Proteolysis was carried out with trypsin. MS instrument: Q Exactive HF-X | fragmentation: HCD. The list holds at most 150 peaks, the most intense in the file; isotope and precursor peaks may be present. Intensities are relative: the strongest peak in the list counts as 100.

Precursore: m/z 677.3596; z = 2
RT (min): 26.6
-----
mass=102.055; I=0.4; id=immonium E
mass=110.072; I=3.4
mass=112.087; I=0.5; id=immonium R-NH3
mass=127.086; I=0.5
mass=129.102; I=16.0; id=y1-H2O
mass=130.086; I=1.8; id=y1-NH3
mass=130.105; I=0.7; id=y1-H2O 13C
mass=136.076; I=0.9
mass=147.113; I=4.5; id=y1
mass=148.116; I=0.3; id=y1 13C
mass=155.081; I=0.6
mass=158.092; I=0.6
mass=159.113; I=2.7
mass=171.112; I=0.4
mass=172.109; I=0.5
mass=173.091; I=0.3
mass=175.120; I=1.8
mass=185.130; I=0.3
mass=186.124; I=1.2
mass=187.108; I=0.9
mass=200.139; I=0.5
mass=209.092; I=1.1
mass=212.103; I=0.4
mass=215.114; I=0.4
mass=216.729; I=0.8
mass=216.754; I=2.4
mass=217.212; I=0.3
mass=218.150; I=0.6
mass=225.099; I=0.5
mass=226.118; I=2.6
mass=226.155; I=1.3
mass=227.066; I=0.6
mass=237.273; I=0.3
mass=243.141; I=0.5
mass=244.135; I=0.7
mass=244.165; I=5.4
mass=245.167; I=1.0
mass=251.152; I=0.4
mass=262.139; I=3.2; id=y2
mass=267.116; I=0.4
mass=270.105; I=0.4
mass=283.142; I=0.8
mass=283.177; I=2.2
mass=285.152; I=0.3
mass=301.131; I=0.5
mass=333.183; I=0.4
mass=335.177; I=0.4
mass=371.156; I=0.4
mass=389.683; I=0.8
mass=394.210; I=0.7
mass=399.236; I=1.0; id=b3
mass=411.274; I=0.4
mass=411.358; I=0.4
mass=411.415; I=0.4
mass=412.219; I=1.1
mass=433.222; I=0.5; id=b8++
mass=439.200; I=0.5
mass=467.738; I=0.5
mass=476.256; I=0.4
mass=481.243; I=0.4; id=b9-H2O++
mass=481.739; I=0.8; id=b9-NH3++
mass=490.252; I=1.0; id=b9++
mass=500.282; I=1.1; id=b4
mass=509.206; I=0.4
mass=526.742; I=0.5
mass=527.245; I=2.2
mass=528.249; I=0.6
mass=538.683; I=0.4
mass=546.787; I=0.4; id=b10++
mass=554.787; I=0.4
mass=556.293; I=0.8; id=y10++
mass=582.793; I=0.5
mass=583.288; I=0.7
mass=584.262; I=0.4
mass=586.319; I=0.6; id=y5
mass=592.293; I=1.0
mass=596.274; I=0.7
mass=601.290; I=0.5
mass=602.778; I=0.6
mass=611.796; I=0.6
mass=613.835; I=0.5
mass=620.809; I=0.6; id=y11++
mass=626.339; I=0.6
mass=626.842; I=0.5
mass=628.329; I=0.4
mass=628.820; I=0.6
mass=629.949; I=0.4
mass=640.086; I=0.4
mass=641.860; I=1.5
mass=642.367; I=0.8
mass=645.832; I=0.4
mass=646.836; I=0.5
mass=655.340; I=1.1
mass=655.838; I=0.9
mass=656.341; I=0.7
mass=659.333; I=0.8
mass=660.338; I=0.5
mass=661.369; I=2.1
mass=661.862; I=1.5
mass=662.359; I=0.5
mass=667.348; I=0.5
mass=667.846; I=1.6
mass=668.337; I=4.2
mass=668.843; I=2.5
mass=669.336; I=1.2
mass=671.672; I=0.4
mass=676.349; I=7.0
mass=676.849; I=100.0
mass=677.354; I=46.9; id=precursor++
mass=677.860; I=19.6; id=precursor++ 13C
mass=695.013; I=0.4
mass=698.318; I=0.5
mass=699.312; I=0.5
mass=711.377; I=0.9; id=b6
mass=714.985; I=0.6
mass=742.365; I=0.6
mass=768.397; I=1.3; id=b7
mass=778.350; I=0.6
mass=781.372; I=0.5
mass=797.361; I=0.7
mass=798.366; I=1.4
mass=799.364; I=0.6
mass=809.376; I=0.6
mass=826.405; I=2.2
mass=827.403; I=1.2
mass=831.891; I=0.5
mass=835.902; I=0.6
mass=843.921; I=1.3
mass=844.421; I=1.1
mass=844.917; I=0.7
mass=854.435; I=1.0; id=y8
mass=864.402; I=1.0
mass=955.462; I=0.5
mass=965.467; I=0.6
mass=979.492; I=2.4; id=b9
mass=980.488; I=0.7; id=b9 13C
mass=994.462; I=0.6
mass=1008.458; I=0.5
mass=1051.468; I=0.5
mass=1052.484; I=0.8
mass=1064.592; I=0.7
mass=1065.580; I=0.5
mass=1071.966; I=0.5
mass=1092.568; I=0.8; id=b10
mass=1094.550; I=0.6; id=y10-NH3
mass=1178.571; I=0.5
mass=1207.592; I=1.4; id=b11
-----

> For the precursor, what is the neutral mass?
1352.705 Da [(m/z − 1.00728) × 2].

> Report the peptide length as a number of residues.
Number of residues: 12.

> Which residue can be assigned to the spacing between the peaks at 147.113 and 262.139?
Delta = 115.026; match: aspartate (D) (residue mass 115.027).

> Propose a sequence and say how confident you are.
* LERTPNGPNIDK | high, 99%

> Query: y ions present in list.
y1, y2, y5, y8, y10 and y11.

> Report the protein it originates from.
Heat shock protein 105 kDa (Hsph1, Q61699), residues 813 to 824.